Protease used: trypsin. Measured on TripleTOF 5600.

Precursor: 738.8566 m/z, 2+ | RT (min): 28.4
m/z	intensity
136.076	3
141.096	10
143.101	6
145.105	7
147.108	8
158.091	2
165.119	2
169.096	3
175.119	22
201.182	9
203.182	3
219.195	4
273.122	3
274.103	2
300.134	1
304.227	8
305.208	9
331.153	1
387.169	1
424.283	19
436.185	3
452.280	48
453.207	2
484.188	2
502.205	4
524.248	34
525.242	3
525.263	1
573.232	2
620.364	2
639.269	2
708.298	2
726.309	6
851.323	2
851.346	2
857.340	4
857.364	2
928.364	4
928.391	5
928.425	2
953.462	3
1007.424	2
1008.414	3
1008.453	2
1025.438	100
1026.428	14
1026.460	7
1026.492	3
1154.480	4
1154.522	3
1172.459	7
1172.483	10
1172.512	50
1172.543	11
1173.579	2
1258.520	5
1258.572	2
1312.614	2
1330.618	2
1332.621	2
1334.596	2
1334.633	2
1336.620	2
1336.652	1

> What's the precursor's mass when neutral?
Computed: 1475.699 Da. Method: (m/z − 1.00728) × 2.

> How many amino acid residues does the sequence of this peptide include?
Length: 10 residues.

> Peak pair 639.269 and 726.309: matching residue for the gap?
The gap equals 87.040 and corresponds to serine (S), which has a residue mass of 87.032.

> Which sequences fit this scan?
  [+304.2054]-FPAMSDAYDR (prob. 0.99)

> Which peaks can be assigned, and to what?
136.076 is immonium Y; 158.091 is y1-NH3; 169.096 is internal-PA; 175.119 is y1; 273.122 is y2-NH3; 274.103 is internal-SDA; 387.169 is internal-PAMS; 424.283 is a1; 436.185 is y3-NH3; 452.280 is b1; 453.207 is y3; 524.248 is y4; 573.232 is internal-PAMSDA; 620.364 is b3; 639.269 is y5; 708.298 is y6-H2O; 726.309 is y6; 857.340 is y7; 928.391 is y8; 953.462 is b6; 1007.424 is y9-H2O; 1008.414 is y9-NH3; 1025.438 is y9

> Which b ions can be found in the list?
b1, b3 and b6.

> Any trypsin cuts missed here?
Missed cleavages: none.